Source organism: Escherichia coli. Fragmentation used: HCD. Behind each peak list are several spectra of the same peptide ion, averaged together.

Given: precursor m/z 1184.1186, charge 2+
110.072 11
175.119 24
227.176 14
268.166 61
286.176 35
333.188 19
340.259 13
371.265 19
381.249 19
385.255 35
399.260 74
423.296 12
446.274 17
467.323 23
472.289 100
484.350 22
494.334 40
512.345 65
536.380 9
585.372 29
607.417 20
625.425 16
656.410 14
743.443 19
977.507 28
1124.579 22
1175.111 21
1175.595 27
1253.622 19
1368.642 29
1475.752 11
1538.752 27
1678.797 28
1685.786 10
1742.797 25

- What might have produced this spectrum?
  ATLLLLGM(ox)GLDEFSM(ox)SAISIPR
Certainty: 98%

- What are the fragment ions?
  y1: 175.119
y3: 385.255
y4: 472.289
y5: 585.372
y6: 656.410
y7: 743.443
y9: 977.507
y10: 1124.579
y11: 1253.622
y12: 1368.642
y14: 1538.752
y15: 1685.786
y16: 1742.797
b3: 286.176
b4: 399.260
b5: 512.345
b6: 625.425
y16-CH4SO: 1678.797
b3-H2O: 268.166
b4-H2O: 381.249
b5-H2O: 494.334
b6-H2O: 607.417
a4: 371.265
a5: 484.350
prec-H2O++: 1175.111
prec-NH3++: 1175.595
int. LL: 227.176
int. LLL: 340.259

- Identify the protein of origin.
  Phosphoenolpyruvate-protein phosphotransferase (ptsI, P08839), residues 511 to 532.